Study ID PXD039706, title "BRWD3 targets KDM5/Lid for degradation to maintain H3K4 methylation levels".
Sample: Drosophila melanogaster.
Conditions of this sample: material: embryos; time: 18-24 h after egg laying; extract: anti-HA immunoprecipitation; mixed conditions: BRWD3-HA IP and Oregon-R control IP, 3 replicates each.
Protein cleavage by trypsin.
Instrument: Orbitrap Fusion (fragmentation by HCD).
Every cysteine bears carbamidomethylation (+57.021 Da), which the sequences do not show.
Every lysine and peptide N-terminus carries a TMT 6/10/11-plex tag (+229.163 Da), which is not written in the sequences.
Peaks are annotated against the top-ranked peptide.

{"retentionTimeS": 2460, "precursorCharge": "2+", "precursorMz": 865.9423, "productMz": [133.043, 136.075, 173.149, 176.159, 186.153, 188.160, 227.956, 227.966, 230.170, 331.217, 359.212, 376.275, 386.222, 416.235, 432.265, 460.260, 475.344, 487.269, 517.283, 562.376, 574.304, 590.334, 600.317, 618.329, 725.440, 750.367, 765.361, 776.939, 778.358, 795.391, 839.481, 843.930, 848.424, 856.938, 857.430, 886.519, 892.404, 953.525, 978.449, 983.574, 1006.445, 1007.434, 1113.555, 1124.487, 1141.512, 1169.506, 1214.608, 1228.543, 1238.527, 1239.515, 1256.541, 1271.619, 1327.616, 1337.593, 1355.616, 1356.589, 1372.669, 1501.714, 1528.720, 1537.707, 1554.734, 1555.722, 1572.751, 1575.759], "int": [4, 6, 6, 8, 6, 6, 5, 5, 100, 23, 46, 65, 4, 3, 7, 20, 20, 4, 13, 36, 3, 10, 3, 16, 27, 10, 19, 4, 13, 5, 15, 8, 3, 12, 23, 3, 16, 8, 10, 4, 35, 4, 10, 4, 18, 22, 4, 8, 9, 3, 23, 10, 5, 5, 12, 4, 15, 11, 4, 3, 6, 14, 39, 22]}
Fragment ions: 133.04 imm C(cam); 136.08 imm Y; 230.17 tag ion; 331.22 a1; 359.21 b1; 376.28 y1; 432.27 a2; 460.26 b2; 475.34 y2; 517.28 b3; 562.38 y3; 590.33 a4; 600.32 b4-18; 618.33 b4; 725.44 y4; 750.37 a5; 778.36 b5; 839.48 y5; 856.94 p-18(2+); 857.43 p-17(2+); 892.40 b6; 953.53 y6; 978.45 a7; 1006.45 b7; 1113.56 y7; 1141.51 a8; 1169.51 b8; 1214.61 y8; 1228.54 a9; 1238.53 b9-18; 1239.52 b9-17; 1256.54 b9; 1271.62 y9; 1327.62 a10; 1337.59 b10-18; 1355.62 b10; 1372.67 y10
Best hit: ETGTCNNYSVK (confidence 0.99)
Modified residues: only the fixed ones; Elemental formula: C67[13C]8H121N17[15N]2O25S; Error: -0.6 ppm; Cleavages seen: 10 of 10; Protein: Papilin (Ppn, Q868Z9); Position in protein: 1617-1627; Taxon: Drosophila melanogaster; Neutral mass: 1729.870 Da; Stretches of unproven order: none